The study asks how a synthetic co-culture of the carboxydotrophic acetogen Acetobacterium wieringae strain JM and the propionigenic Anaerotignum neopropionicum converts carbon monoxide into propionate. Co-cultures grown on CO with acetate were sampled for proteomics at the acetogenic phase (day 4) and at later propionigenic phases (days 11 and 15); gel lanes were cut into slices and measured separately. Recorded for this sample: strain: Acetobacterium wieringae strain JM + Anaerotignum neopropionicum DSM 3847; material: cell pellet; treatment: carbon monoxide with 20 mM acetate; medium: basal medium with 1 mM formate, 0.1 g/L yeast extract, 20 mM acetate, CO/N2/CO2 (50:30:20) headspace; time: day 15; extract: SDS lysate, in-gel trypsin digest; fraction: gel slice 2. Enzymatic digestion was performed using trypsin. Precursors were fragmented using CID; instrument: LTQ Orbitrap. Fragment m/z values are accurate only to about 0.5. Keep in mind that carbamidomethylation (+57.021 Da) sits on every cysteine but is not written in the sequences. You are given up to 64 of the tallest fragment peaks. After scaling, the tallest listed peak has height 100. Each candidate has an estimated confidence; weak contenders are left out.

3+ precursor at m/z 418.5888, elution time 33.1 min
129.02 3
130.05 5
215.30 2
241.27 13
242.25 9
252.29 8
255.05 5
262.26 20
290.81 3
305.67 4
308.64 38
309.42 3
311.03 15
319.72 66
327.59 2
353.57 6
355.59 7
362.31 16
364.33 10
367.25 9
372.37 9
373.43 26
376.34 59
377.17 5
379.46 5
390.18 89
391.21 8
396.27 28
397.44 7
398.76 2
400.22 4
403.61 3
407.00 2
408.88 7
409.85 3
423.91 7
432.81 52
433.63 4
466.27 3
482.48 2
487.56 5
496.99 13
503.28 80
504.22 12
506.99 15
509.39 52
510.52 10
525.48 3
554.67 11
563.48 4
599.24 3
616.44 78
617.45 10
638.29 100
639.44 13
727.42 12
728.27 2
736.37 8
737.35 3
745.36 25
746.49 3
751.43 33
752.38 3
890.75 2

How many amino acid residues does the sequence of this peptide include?
Number of residues: 11.

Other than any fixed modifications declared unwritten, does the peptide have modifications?
None to report.

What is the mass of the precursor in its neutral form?
1252.745 Da, which is the difference m/z − 1.00728 multiplied by 3.

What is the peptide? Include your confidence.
{"KLPGIEILQDK": "99%"}

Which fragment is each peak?
262.26 y2, 390.18 y3, 503.28 y4, 616.44 y5, 308.64 y5^2+, 745.36 y6, 373.43 y6^2+, 506.99 y9^2+, 563.48 y10^2+, 396.27 b4, 509.39 b5, 638.29 b6, 319.72 b6^2+, 751.43 b7, 376.34 b7^2+, 432.81 b8^2+, 496.99 b9^2+, 130.05 y1-NH3, 727.42 y6-H2O, 364.33 y6-H2O^2+, 367.25 b7-H2O^2+, 554.67 b10^2+ or y10-H2O^2+, 391.21 y3 isotope, 397.44 b4 isotope, 504.22 y4 isotope, 510.52 b5 isotope, 617.45 y5 isotope, 639.44 b6 isotope, 728.27 y6-H2O isotope, 746.49 y6 isotope, 752.38 b7 isotope

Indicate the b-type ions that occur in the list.
b4, b5, b6, b7, b8 and b9.